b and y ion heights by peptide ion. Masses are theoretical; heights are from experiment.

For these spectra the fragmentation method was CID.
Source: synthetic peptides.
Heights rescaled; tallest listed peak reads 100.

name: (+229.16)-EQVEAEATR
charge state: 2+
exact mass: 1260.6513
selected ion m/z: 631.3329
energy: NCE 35
peak	mass	Abundance	annotation
1	276.167	2	y2+
2	347.204	62	y3+
3	359.213	32	b1+
4	476.246	5	y4+
5	487.271	27	b2+
6	547.283	88	y5+
7	586.340	31	b3+
8	676.326	19	y6+
9	715.382	100	b4+
10	775.394	22	y7+
11	786.419	25	b5+
12	903.453	31	y8+
13	915.462	97	b6+
14	986.499	34	b7+
15	1087.547	28	b8+

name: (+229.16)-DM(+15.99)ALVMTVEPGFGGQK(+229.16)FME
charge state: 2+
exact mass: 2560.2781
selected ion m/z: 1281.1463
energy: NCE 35
peak	mass	Abundance	annotation
1	492.233	1	b2+
2	563.270	4	b3+
3	676.354	11	b4+
4	775.422	16	b5+
5	783.427	5	y4+
6	906.463	12	b6+
7	911.486	1	y5+
8	943.473	8	y15++
9	968.507	5	y6+
10	1007.510	9	b7+
11	1025.529	16	y7+
12	1068.565	7	b16++
13	1106.579	8	b8+
14	1142.099	9	b17++
15	1172.597	17	y8+
16	1207.620	7	b18++
17	1229.619	8	y9+
18	1235.621	36	b9+
19	1326.671	100	y10+
20	1455.714	28	y11+
21	1536.764	3	b12+
22	1554.782	12	y12+
23	1655.830	17	y13+
24	1786.871	20	y14+
25	1885.939	8	y15+
26	1999.023	3	y16+

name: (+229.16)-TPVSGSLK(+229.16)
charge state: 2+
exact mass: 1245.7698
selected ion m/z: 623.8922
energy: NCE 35
peak	mass	Abundance	annotation
1	331.218	40	b1+
2	376.276	14	y1+
3	458.787	5	y7++
4	489.360	5	y2+
5	527.339	7	b3+
6	576.392	4	y3+
7	614.371	12	b4+
8	633.413	8	y4+
9	671.393	2	b5+
10	720.445	18	y5+
11	758.425	4	b6+
12	819.514	4	y6+
13	871.509	4	b7+
14	916.567	100	y7+

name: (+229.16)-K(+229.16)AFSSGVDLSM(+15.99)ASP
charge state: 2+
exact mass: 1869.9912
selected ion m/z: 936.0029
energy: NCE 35
peak	mass	Abundance	annotation
1	508.207	1	y5+
2	568.347	5	b7++
3	587.428	6	b1+
4	621.291	2	y6+
5	625.861	41	b8++
6	658.465	3	b2+
7	682.403	14	b9++
8	725.919	27	b10++
9	736.318	1	y7+
10	799.437	38	b11++
11	805.534	6	b3+
12	835.387	77	y8+
13	878.471	100	b13++
14	892.566	5	b4+
15	979.598	3	b5+
16	1036.619	2	b6+
17	1135.688	10	b7+
18	1250.714	15	b8+
19	1363.799	10	b9+
20	1450.831	5	b10+